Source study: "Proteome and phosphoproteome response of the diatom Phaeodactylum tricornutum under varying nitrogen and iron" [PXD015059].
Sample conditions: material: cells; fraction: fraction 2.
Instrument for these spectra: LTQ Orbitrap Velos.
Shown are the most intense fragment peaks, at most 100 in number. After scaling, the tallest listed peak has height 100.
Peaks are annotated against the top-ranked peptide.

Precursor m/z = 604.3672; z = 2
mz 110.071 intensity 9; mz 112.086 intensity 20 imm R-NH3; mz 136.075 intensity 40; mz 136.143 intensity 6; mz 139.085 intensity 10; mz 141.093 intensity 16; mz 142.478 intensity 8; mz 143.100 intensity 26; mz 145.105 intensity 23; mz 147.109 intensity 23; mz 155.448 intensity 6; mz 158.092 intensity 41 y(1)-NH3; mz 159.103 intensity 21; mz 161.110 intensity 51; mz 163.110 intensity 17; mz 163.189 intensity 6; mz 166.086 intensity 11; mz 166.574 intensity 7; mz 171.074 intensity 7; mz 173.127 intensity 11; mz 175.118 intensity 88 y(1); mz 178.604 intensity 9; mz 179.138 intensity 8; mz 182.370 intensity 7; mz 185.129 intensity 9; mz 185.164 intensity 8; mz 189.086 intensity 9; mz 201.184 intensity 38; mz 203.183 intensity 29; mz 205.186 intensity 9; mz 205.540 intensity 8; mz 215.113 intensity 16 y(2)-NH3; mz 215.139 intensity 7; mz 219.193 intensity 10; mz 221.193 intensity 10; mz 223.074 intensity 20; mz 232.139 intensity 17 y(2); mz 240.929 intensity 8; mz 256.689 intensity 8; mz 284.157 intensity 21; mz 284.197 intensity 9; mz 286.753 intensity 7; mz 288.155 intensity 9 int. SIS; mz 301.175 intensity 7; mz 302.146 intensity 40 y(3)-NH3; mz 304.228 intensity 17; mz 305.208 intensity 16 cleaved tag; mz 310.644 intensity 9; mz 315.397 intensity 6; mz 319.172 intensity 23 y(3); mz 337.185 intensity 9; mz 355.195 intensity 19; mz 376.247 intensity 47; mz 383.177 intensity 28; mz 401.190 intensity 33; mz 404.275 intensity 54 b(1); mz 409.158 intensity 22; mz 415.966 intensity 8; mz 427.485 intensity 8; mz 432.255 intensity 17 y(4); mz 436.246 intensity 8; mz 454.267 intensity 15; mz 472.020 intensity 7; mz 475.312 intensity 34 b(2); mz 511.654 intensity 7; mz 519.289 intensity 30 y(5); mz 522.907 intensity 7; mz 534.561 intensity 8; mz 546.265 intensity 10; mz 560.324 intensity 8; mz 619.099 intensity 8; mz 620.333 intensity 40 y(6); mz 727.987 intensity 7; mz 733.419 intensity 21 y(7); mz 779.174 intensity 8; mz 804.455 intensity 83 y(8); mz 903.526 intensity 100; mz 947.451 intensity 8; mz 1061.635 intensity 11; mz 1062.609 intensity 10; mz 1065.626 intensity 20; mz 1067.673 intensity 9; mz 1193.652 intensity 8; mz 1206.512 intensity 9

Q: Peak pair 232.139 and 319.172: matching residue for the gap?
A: A gap of 87.033 fits serine (S), residue mass 87.032.

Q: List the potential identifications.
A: (+304.21)-VALTSISGR
Match confidence: secure, 99%